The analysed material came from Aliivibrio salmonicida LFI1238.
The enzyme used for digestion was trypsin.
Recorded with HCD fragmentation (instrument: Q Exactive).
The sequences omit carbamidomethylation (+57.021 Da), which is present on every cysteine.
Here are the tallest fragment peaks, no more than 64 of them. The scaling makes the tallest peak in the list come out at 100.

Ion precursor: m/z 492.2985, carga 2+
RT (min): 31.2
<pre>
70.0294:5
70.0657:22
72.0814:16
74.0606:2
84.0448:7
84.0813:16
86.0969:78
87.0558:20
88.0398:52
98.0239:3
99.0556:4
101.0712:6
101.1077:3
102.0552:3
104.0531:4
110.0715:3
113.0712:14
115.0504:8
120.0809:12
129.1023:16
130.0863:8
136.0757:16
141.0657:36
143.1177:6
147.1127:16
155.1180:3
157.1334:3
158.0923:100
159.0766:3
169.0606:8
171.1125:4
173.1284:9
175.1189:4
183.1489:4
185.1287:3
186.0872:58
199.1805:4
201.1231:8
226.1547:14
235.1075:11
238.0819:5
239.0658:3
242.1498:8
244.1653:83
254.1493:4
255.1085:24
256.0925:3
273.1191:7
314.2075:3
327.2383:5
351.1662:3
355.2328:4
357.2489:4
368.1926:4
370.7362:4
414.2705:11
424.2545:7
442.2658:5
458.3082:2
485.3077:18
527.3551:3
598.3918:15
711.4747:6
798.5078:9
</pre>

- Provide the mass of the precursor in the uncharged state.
  Taking the proton mass 1.00728 off the m/z and then multiplying by 2 gives 982.582 Da.

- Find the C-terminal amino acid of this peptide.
  The residue is lysine (K).

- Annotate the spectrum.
  immonium P at 70.0657, immonium K-17 at 84.0813, immonium L/I at 86.0969, a1 at 87.0558, immonium K at 101.1077, y1-18 at 129.1023, y1-17 at 130.0863, int(AS-18) at 141.0657, int(GL-28) at 143.1177, y1 at 147.1127, int(LA-28) at 157.1334, a2 at 158.0923, int(AS) at 159.0766, b2-17 at 169.0606, int(GL) at 171.1125, int(SL-28) at 173.1284, int(LA) at 185.1287, b2 at 186.0872, int(SL) at 201.1231, y2-18 at 226.1547, int(LAG) at 242.1498, y2 at 244.1653, b3-18 at 255.1085, b3-17 at 256.0925, b3 at 273.1191, int(SLL) at 314.2075, int(LLAG) at 355.2328, y3 at 357.2489, b4-18 at 368.1926, y4 at 414.2705, y5 at 485.3077, y6 at 598.3918, y7 at 711.4747, y8 at 798.5078

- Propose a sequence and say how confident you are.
  NASLLAGLPK (confidence 99%)

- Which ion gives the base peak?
  The ion a2 accounts for m/z 158.0923: the first 2 residues (NA), charge 1+, minus CO.

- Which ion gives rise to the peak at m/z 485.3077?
  Assignment for m/z 485.3077: y5, i.e. the last 5 residues (AGLPK), charge 1+.

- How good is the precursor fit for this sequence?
  From the calculated m/z, 492.2978, an error of +1.3 ppm follows.